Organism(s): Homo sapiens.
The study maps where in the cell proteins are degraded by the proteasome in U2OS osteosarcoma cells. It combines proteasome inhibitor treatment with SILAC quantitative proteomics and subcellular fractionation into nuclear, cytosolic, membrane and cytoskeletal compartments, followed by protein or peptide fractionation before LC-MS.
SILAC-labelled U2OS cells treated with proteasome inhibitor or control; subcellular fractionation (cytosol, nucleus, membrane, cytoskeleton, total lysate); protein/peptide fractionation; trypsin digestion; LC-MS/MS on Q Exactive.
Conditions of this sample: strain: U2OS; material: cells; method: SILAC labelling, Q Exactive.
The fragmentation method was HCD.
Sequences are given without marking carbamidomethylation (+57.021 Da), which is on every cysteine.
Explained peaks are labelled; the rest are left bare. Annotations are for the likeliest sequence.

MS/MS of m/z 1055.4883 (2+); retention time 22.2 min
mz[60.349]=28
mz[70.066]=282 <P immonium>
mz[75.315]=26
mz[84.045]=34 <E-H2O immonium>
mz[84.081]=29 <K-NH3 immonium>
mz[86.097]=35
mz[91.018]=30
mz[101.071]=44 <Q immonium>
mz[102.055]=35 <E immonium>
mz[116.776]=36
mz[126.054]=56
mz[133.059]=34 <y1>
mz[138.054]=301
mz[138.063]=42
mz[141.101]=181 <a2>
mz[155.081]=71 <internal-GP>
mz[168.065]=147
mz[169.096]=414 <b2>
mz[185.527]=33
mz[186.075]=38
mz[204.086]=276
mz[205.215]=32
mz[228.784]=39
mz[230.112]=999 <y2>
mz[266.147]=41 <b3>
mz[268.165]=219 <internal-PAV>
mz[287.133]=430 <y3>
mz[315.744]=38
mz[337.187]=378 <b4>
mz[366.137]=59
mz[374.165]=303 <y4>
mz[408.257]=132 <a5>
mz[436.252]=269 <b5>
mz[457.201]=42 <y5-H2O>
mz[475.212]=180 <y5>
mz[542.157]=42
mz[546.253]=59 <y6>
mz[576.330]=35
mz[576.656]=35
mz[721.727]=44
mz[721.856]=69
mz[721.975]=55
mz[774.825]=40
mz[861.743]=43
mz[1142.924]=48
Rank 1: PAPAVGEAEDKENQQATSGPN 99%
Monoisotopic mass: 2108.9611 Da
Share of listed intensity explained: 72%
Protein match: Y-box-binding protein 3 (YBX3, P16989)
Location: 301-321
Organism: Homo sapiens
Observed mass: 2108.962 Da
Residues whose order the peaks leave open: P1-A2, G6-Q15